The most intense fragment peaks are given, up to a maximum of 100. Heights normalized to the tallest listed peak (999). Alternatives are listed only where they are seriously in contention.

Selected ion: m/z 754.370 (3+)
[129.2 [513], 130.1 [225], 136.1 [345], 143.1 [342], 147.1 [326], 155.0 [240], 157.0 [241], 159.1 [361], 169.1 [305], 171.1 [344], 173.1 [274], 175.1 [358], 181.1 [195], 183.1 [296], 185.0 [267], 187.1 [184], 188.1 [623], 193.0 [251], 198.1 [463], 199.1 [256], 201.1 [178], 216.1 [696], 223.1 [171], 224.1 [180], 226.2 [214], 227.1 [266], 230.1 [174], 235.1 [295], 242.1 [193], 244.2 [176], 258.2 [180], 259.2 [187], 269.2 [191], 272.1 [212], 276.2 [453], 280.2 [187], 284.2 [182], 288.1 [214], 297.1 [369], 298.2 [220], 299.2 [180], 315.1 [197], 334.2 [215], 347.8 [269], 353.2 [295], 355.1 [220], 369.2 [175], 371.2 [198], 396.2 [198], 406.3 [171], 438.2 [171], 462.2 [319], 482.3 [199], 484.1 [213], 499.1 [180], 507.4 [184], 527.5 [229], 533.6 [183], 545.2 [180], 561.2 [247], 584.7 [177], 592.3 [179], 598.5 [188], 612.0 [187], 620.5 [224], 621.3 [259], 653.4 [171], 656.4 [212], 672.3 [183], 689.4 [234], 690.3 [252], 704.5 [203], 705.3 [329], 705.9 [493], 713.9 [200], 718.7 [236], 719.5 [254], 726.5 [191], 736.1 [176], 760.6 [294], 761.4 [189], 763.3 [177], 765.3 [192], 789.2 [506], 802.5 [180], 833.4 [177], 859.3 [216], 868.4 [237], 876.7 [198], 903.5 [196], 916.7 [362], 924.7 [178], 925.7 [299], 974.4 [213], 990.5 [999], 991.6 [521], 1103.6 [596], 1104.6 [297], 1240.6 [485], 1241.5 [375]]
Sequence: NTVNGTGT[Phospho]PVHISTLQVGETR, 0.95
Monoisotopic mass: 2260.0849 Da
Cleavages seen: 13 of 20
Protein's organism: Mus musculus
Measured neutral mass: 2260.088 Da
Stretches of unproven order: N1-T2, G5-V10, G18-E19
Assigned peaks: {"990.5": "y9", "216.1": "b2", "188.1": "a2", "1103.6": "y10", "991.6": "y9 iso1", "789.2": "y15-H3PO4++", "1240.6": "y11", "198.1": "b2-H2O", "276.2": "y2", "1241.5": "y11 iso1", "916.7": "y17++", "175.1": "y1", "462.2": "y4", "1104.6": "y10 iso1", "621.3": "y11++", "561.2": "y5", "689.4": "y6", "315.1": "b3", "903.5": "y8", "259.2": "y2-NH3", "672.3": "y6-NH3", "802.5": "y7", "258.2": "y2-H2O"}

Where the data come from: This one is from Mus musculus. What were the spectra measured on? Orbitrap Fusion Lumos. Expect fragment mass errors of up to 0.5 m/z.